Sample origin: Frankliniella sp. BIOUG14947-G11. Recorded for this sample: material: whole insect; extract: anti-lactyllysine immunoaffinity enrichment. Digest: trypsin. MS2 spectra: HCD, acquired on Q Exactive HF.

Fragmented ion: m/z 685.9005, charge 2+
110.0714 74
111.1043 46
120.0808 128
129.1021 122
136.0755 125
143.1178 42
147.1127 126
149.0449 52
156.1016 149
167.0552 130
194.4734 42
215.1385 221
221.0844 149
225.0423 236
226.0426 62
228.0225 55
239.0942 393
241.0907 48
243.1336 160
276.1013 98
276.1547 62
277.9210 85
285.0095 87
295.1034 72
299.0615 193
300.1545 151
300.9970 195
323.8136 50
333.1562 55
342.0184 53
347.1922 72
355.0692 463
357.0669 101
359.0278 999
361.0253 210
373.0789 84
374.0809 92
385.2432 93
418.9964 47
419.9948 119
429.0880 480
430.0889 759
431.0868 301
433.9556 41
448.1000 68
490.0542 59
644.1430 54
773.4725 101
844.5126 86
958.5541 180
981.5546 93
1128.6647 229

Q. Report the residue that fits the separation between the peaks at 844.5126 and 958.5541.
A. It works out to 114.0415, which fits asparagine (N) (residue mass 114.0429).

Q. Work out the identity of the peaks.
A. 147.1127 -> y1, 276.1547 -> y2, 347.1922 -> y3, 773.4725 -> y6, 844.5126 -> y7, 958.5541 -> y8, 1128.6647 -> y10, 243.1336 -> b2, 300.1545 -> b3, 129.1021 -> y1-18, 215.1385 -> a2

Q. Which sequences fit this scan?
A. LEGLNAK[Lactyl]LLAEK (prob. 0.90)

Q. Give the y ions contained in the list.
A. y1, y2, y3, y6, y7, y8 and y10.

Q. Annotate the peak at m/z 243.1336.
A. That's b2 at m/z 243.1336, in other words the first 2 residues (LE), charge 1+.